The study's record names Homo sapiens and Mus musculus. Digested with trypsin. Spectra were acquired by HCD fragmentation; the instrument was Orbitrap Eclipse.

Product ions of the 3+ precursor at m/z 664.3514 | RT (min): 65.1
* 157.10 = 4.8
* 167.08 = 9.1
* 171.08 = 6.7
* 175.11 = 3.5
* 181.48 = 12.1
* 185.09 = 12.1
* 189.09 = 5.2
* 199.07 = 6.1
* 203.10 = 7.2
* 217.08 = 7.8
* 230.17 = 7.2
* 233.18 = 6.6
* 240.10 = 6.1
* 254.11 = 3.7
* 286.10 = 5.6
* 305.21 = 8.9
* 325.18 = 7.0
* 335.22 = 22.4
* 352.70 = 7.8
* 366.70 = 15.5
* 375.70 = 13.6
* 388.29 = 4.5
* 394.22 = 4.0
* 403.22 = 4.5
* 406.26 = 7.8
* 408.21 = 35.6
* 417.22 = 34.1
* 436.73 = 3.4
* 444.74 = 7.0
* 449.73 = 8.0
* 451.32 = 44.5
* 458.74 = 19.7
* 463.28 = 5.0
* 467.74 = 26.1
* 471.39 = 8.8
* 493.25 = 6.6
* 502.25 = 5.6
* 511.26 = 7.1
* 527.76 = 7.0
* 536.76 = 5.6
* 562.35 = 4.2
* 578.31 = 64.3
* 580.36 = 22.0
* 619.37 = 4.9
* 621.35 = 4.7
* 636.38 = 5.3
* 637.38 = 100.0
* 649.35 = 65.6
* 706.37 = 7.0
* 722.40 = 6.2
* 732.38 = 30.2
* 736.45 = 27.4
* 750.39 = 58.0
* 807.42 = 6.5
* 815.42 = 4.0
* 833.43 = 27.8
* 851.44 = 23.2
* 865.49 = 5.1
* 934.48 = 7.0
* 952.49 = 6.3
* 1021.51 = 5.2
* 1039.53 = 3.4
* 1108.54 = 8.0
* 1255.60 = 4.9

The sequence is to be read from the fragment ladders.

The precursor ion (m/z 664.3514, charge 3+) has a neutral mass of 1990.032 Da.

For the y series, read from the C-terminus and start from water plus a proton (19.018):
y1 451.32: +432.30 = K(+304.21)
y2 580.36: +129.04 = E
y3 637.38: +57.02 = G
y4 736.45: +99.07 = V
y5 865.49: +129.04 = E
Last y -> MH+ (whole peptide): 1125.55 = a gap (residues unknown)

b ions, from the N-terminus, starting at a proton (1.007):
b1 406.26: +405.25 = T with the terminal +304.21
b2 463.28: +57.02 = G
b3 578.31: +115.03 = D
b4 649.35: +71.04 = A
b5 750.39: +101.04 = T
b6 851.44: +101.05 = T
b7 952.49: +101.05 = T
b8 1039.53: +87.04 = S
b10 1255.60: +216.07 = a mass that would fit D + T, or E + S

The complement of y 865.49 lies 87.03 from b 1039.53: S

It matches [TMTpro]-TGDATTTSSEVGEK[TMTpro], which is 1990.035 Da by calculation.

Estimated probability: 0.99
Identified fragments:
m/z 157.10: int VG
m/z 171.08: int TS-H2O
m/z 175.11: int TT-CO
m/z 185.09: int TT-H2O
m/z 189.09: int TS
m/z 199.07: int SE-H2O
m/z 203.10: int TT
m/z 217.08: int SE
m/z 305.21: intact tag
m/z 406.26: b1
m/z 451.32: y1
m/z 463.28: b2
m/z 562.35: y2-H2O
m/z 578.31: b3
m/z 580.36: y2
m/z 619.37: y3-H2O
m/z 621.35: a4
m/z 637.38: y3
m/z 649.35: b4
m/z 722.40: a5
m/z 732.38: b5-H2O
m/z 736.45: y4
m/z 750.39: b5
m/z 833.43: b6-H2O
m/z 851.44: b6
m/z 865.49: y5
m/z 934.48: b7-H2O
m/z 952.49: b7
m/z 1021.51: b8-H2O
m/z 1039.53: b8
m/z 1108.54: b9-H2O
m/z 1255.60: b10